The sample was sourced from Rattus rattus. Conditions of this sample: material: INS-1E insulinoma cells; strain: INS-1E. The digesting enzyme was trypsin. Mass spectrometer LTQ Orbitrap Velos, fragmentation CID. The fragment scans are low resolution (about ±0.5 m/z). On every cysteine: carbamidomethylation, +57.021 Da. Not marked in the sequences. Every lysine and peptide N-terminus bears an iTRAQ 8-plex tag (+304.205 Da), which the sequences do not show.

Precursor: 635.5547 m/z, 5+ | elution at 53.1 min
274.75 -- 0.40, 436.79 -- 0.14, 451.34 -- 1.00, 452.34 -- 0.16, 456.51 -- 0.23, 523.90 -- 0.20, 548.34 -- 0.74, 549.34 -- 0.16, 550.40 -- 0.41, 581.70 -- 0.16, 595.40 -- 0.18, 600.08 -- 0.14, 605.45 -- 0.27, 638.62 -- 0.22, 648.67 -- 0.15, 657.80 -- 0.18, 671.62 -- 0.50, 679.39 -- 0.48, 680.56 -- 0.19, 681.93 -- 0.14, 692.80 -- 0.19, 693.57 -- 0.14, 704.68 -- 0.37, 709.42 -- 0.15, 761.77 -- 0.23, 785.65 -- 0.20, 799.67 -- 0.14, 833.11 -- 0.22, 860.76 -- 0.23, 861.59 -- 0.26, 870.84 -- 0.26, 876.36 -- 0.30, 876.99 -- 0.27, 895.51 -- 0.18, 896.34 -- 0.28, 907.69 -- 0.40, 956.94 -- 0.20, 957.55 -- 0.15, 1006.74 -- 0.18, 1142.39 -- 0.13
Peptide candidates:
#1 NGEKM[Oxidation]SINAEDVVVGDLVEVK (99%)
Modified residues: oxidation on M5
Molecular formula: C116[13C]21H233N34[15N]3O45S
Precursor mass error: -1.5 ppm
Explained intensity: 38%
Backbone bonds with an ion: 9 of 20
Protein match: Sodium/potassium-transporting ATPase subunit alpha-1 (Atp1a1, P06685)
Position in protein: 174-194
Residues whose order the peaks leave open: N1-E3, K4-I7, N8-A9, E10-D11, V13-D16, L17-V18
Labelled peaks:
mz,ion
451.34,y1
550.40,y2
679.39,y3
895.51,y14 2+
605.45,b3
692.80,b7 2+
785.65,b9 2+
907.69,b11 2+
956.94,b12 2+
1142.39,b16 2+
1006.74,y6 or b13 2+
452.34,y1 isotope
680.56,y3 isotope